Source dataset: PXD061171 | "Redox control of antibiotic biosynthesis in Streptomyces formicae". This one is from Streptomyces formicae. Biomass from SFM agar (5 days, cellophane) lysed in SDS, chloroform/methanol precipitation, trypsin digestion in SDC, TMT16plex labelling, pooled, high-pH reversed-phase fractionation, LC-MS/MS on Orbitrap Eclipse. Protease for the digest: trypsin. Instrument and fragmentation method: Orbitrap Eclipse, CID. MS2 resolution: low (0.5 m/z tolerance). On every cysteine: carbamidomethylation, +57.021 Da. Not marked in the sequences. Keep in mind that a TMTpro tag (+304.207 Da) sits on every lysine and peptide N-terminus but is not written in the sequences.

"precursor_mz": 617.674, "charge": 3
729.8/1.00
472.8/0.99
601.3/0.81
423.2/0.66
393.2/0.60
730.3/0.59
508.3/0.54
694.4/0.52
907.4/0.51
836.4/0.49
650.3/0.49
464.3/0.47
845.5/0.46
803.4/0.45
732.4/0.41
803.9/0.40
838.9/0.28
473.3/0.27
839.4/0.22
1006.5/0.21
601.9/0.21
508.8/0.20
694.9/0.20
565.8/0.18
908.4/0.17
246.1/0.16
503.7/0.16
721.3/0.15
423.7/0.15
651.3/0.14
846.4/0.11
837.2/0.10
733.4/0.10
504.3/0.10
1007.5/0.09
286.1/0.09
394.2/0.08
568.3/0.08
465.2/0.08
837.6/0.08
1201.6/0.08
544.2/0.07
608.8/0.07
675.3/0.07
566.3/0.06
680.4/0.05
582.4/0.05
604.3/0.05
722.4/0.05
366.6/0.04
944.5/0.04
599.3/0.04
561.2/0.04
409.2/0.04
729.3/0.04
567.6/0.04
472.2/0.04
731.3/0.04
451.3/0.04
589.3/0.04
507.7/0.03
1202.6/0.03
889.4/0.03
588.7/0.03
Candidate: ADLAGIVADAWAFAR
Certainty: almost certain, 99%
Runners-up: none close
Modified residues: only the fixed ones; Molecular formula: C79[13C]7H132N20[15N]2O23; Cleavages seen: 12 of 14; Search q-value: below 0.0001; Source protein: UDP-glucose 4-epimerase (KY5_3340c, A0A291Q9W8); Taxon: Streptomyces formicae
What each peak is: 729.8 [b12^2]; 472.8 [b7^2]; 601.3 [b10^2]; 423.2 [b6^2]; 393.2 [y3]; 508.3 [b8^2]; 694.4 [b11^2]; 907.4 [y8]; 836.4 [y7]; 650.3 [y5]; 464.3 [y4]; 845.5 [b6]; 803.4 [b13^2]; 732.4 [b5]; 838.9 [b14^2]; 1006.5 [y9]; 565.8 [b9^2]; 908.4 [y8 isotope]; 246.1 [y2]; 503.7 [y9^2]; 721.3 [y6]; 651.3 [y5 isotope]; 846.4 [b6 isotope]; 837.2 [y7 isotope]; 733.4 [b5 isotope]; 1007.5 [y9 isotope]; 394.2 [y3 isotope]; 465.2 [y4 isotope]; 1201.6 [b10]; 675.3 [b4]; 604.3 [b3]; 722.4 [y6 isotope]; 944.5 [b7]; 729.3 [y14-H2O^2]; 589.3 [y11^2]; 1202.6 [b10 isotope]; 889.4 [y8-H2O]